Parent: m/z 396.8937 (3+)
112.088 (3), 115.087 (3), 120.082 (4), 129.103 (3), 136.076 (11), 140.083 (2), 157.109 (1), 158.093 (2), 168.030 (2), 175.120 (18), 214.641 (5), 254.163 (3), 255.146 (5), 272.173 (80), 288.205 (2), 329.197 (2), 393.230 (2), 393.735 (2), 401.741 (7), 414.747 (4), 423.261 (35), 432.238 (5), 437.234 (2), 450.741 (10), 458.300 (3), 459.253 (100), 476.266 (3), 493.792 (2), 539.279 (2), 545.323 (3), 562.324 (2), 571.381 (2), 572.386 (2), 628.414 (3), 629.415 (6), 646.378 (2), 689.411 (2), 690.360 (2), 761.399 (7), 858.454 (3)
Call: RAGFLTRDPR, secure
Modifications: none
Formula: C51H85N19O14
Matched intensity: 69%
Bond coverage: 5 of 9
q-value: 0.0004
Protein: Small ribosomal subunit protein uS9 (rpsI, A0A8S0W201)
Protein's organism: Acididesulfobacillus acetoxydans
Order not fixed by the main ion series: R1-F4, T6-R7
Peak annotations:
459.253,b8 2+
272.173,y2
175.120,y1
450.741,b8-NH3 2+
401.741,b7 2+
432.238,b4
255.146,y2-NH3
120.082,imm F
545.323,b5
112.088,imm R-NH3
254.163,y2-H2O
158.093,y1-NH3
393.230,b7-NH3 2+
157.109,y1-H2O

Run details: The sample was prepared from Acididesulfobacillus acetoxydans. Recorded for this sample: strain: DSM 29876; material: cells; medium: anoxic basal medium with glycerol and yeast extract; time: mid-exponential phase; treatment: sulfate as electron acceptor (20 mM sulfate). For digestion, trypsin was used. Acquisition details: instrument Orbitrap Exploris 480, fragmentation HCD.